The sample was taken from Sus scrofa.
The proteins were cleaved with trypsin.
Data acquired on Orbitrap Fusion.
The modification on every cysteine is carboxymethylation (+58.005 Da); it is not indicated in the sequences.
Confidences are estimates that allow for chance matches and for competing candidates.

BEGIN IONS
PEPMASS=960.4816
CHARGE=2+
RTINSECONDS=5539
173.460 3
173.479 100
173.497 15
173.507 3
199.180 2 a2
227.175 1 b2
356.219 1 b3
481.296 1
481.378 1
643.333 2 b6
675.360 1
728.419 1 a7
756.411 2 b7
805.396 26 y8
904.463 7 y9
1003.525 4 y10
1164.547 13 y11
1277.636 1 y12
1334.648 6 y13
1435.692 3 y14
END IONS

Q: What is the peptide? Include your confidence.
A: LLEETGICVVPGSGFGQR
Posterior probability: 99%

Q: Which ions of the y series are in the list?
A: y8, y9, y10, y11, y12, y13 and y14.

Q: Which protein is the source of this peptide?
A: Alanine aminotransferase 1 (PPP1R16A, A0A287BMB4), residues 1004 to 1021 (other genes whose proteins hold it: 3).

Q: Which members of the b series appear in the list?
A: b2, b3, b6 and b7.